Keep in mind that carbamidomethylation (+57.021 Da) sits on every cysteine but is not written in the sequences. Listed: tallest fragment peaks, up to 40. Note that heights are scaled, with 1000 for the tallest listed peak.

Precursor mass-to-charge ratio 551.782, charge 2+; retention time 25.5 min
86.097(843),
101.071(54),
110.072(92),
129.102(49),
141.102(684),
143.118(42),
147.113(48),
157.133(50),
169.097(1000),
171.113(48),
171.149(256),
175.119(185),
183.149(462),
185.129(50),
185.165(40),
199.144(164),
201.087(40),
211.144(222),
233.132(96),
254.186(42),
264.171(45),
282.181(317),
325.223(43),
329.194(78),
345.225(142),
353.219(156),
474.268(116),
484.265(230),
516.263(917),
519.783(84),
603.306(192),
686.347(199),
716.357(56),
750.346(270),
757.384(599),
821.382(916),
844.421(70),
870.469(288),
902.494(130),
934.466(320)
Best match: APIAM(+15.99)EEGLR [very strong]
Modifications: oxidation on M5
Molecular formula: C46H79N13O16S
Calculated mass: 1101.5488 Da
Bonds covered: 8 of 9
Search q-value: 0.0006
Peptide ends: one end was not made by the enzyme
Residues whose order the peaks leave open: G8-L9
Peak labels: 86.097 = immonium L/I, 141.102 = a2, 143.118 = int GL-CO, 157.133 = int IA-CO, 169.097 = b2, 171.113 = int GL, 175.119 = y1, 183.149 = int PI-CO, 185.129 = int IA, 211.144 = int PI, 254.186 = a3, 264.171 = b3-H2O, 282.181 = b3, 325.223 = a4, 345.225 = y3, 353.219 = b4, 474.268 = y4, 484.265 = y9-CH4SO^2+, 516.263 = y9^2+, 519.783 = precursor-CH4SO^2+, 603.306 = y5, 686.347 = y6-CH4SO, 750.346 = y6, 757.384 = y7-CH4SO, 821.382 = y7, 870.469 = y8-CH4SO, 934.466 = y8

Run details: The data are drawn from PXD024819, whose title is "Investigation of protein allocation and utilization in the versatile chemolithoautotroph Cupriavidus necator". Source organism: Cupriavidus necator H16. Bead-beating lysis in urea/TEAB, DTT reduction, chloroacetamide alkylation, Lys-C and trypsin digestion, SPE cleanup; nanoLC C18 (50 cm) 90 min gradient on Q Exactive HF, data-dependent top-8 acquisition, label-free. Recorded for this sample: strain: H16 (DSM 428); genome: GCA_000009285.2; material: whole cells; setting: chemostat steady state; medium: minimal medium, ammonium limitation (fructose carbon source); dilution rate: 0.20 per hour. The digestion used trypsin. Mass spectrometer Q Exactive HF, fragmentation HCD.